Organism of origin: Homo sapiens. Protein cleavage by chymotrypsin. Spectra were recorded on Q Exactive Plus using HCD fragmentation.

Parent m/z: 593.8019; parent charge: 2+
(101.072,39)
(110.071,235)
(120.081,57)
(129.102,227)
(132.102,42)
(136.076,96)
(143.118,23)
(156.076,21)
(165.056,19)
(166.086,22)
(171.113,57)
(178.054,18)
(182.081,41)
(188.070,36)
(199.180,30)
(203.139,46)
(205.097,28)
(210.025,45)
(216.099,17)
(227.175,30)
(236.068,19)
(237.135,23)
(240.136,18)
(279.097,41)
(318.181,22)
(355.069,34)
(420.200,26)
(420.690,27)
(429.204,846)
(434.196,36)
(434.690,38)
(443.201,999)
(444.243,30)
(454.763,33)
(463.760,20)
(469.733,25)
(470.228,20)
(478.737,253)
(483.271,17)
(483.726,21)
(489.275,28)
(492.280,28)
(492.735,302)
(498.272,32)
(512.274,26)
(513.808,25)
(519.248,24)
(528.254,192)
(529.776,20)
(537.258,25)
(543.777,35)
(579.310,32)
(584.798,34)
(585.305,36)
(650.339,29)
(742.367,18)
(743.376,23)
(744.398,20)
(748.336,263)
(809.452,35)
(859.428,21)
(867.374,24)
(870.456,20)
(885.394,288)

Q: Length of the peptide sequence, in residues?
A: Length: 11 residues.

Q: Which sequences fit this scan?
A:
1. AGNRFSDHVAL, confident

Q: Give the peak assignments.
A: 132.102 [y1 +L] | 203.139 [y2 +A] | 529.776 [y9²⁺] | 748.336 [b7] | 885.394 [b8 +H] | 443.201 [b8²⁺] | 492.735 [b9²⁺ +V] | 528.254 [b10²⁺ +A] | 434.196 [b8-H2O²⁺] | 434.690 [b8-NH3²⁺] | 483.726 [b9-H2O²⁺] | 519.248 [b10-H2O²⁺] | 101.072 [a2] | 584.798 [precursor-H2O²⁺] | 143.118 [int VA-CO] | 171.113 [int VA] | 237.135 [int HV] | 110.071 [imm(H)] | 120.081 [imm(F)]